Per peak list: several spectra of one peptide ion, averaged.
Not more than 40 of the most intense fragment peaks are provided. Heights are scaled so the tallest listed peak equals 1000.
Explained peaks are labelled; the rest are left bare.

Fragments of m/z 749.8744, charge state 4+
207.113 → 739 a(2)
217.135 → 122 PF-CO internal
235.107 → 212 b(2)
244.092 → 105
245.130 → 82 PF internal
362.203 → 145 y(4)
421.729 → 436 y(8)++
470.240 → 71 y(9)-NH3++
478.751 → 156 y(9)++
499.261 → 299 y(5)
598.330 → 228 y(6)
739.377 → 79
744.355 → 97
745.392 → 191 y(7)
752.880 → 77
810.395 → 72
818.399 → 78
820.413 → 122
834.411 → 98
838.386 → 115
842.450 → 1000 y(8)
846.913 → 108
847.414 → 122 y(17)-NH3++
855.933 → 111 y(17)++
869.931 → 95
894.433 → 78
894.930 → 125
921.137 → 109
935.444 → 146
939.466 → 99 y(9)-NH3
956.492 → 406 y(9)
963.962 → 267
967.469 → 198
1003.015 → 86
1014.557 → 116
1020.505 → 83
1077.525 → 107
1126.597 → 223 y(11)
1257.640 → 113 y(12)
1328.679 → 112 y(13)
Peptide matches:
* AYGC(+57.02)ELLVHKN(+0.98)PEGVAMGINPFVHGSAK, 0.90
Theoretical neutral mass: 2995.4684 Da
Cleavages seen: 11 of 27
Protein match: Sulfate adenylyltransferase subunit 2 (cysD, P21156)
Location: 82-109

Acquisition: This one is from Escherichia coli. Fragmentation method: HCD.